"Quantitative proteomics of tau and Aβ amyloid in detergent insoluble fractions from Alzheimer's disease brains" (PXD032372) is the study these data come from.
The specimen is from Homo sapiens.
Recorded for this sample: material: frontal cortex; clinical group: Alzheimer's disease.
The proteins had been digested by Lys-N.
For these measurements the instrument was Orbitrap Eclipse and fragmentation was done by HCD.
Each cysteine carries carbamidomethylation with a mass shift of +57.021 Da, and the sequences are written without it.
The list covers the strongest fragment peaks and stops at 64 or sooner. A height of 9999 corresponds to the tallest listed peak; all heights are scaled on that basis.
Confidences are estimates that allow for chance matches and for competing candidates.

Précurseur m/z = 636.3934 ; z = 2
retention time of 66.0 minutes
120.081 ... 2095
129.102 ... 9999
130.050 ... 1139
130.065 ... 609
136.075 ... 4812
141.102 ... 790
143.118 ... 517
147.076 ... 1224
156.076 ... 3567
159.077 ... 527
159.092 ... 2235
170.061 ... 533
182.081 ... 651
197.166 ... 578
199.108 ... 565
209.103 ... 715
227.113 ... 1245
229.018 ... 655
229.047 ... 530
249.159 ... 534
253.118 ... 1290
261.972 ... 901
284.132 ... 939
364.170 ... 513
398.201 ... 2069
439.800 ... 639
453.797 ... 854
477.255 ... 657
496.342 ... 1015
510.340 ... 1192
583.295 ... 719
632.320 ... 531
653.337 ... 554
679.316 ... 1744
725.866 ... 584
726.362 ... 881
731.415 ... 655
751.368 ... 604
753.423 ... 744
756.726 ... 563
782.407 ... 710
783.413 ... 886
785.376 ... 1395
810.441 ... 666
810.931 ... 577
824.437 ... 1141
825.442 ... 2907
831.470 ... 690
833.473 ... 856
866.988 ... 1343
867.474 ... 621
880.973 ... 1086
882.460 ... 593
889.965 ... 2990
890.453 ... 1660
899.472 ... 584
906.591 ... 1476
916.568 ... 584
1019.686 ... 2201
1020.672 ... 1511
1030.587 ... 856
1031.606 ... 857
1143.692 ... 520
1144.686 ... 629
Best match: KLNPRLAILYA
Estimated confidence: secure
PTMs: none; Monoisotopic mass: 1270.7761 Da; Precursor error: -3.1 ppm; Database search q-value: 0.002; Neutral mass: 1270.772 Da
Explained peaks:
  136.08 immonium Y
  253.12 y2
  453.80 b8++
  510.34 b9++
  906.59 b8
  916.57 y8
  1019.69 b9
  1030.59 y9
  1143.69 y10
  1144.69 y10 isotope